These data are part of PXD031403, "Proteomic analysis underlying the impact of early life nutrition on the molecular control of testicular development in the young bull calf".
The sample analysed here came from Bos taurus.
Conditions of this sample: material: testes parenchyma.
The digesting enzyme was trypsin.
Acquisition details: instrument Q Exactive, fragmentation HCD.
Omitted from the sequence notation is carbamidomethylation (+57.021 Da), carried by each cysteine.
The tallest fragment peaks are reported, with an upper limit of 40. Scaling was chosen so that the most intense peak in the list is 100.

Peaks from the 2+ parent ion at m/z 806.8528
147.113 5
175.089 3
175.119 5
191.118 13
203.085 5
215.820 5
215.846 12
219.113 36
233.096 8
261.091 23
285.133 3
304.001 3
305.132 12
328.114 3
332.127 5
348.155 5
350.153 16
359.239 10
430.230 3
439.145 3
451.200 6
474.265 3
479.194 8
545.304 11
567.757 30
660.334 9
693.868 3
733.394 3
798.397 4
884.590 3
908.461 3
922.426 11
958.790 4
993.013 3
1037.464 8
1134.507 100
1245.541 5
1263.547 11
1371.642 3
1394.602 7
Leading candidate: FAMEPDDFDADALR
How sure: secure
Modified residues: none; Elemental formula: C70H101N17O25S; Explained intensity: 81%; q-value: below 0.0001; Precursor neutral mass: 1611.691 Da
Peak labels:
| m/z | ion |
|---|---|
| 175.119 | y1 |
| 359.239 | y3 |
| 474.265 | y4 |
| 545.304 | y5 |
| 660.334 | y6 |
| 922.426 | y8 |
| 1037.464 | y9 |
| 1134.507 | y10 |
| 567.757 | y10++ |
| 1263.547 | y11 |
| 1394.602 | y12 |
| 219.113 | b2 |
| 350.153 | b3 |
| 479.194 | b4 |
| 1245.541 | y11-H2O |
| 191.118 | a2 |
| 451.200 | a4 |
| 175.089 | int(AM-CO) |
| 203.085 | int(AM) |
| 233.096 | int(ME-CO) |
| 261.091 | int(ME) |
| 328.114 | int(PDD) |
| 332.127 | int(AME) |